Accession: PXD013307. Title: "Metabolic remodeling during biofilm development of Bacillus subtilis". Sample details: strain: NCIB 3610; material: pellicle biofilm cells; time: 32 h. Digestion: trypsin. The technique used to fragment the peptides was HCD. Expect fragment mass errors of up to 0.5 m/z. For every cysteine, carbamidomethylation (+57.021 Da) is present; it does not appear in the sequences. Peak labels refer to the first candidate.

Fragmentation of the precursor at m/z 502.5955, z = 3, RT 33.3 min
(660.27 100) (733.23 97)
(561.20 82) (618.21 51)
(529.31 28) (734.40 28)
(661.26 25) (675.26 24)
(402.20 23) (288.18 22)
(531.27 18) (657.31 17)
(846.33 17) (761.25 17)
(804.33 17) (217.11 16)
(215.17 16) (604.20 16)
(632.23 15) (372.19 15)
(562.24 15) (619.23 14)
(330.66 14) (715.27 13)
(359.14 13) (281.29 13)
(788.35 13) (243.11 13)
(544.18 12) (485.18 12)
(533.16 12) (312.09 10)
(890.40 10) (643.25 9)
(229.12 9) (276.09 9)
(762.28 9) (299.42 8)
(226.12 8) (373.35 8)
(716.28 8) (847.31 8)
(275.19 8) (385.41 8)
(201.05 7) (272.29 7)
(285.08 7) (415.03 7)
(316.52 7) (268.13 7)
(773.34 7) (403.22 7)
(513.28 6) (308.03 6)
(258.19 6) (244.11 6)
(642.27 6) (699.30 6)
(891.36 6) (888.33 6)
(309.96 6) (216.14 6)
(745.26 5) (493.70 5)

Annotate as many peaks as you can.
268.13,b2-NH3
281.29,b4²⁺
285.08,b2
288.18,y2
330.66,b5²⁺
402.20,y3
403.22,y3+i
513.28,y4-H2O
531.27,y4
561.20,b4
562.24,b4+i
618.21,y5
619.23,y5+i
642.27,b5-H2O
643.25,b5-NH3
657.31,b11-H2O²⁺
660.27,b5
661.26,b5+i
715.27,y6-H2O
733.23,y6
734.40,y6+i
773.34,b6
846.33,y7
847.31,y7+i
888.33,b7

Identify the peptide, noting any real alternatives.
QRFEVIDSENLR (very strong, 99%)

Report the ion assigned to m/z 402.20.
Assignment for m/z 402.20: y3, i.e. the last 3 residues (NLR), charge 1+.

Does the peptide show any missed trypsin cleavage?
1, on the C-terminal side of R2.

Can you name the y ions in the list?
y2, y3, y4, y5, y6 and y7.

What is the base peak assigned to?
m/z 660.27: b5, the first 5 residues (QRFEV), charge 1+.